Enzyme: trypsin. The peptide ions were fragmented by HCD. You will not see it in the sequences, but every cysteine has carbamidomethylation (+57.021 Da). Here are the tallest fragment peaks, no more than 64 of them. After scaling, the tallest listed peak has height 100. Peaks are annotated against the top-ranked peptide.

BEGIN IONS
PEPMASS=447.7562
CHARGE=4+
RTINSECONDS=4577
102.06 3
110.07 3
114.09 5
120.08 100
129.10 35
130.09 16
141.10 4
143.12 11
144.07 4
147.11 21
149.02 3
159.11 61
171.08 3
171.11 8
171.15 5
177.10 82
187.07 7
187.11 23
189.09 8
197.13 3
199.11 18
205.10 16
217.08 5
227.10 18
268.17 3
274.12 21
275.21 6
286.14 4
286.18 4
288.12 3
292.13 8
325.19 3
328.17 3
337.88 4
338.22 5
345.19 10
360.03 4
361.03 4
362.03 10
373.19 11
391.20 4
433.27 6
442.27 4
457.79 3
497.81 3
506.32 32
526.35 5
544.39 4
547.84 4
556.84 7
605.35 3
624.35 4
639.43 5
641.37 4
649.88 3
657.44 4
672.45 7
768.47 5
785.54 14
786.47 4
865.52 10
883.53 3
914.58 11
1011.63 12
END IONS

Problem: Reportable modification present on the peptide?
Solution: No reportable modification.

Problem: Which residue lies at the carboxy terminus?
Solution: Lysine (K).

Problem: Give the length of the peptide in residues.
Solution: Length: 16 residues.

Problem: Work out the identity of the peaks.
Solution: y1 (147.11); y2 (275.21); y4 (544.39); y5 (672.45); y6 (785.54); y7 (914.58); y7 2+ (457.79); y8 (1011.63); y8 2+ (506.32); y8 3+ (337.88); y9 2+ (556.84); y11 2+ (649.88); b2 (205.10); b3 (292.13); b4 (391.20); y1-H2O (129.10); y1-NH3 (130.09); y8-NH3 2+ (497.81); y9-H2O 2+ (547.84); y10-H2O 2+ (605.35); b3-H2O (274.12); b4-H2O (373.19); a2 (177.10); internal-VA-CO (143.12); internal-SV-CO (159.11); internal-VA (171.11); internal-AD (187.07); internal-SV (187.11); internal-DT-CO (189.09); internal-TP (199.11); internal-DT (217.08); internal-PE (227.10); internal-SVV-H2O (268.17); internal-VAD (286.14); internal-SVV (286.18); internal-ADT (288.12); internal-QRIK (526.35); internal-PELQR (624.35); E immonium (102.06); F immonium (120.08)

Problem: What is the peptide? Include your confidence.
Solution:
1) GFSVVADTPELQRIKK	high, 99%

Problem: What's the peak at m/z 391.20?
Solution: m/z 391.20, ion b4, the first 4 residues (GFSV), charge 1+.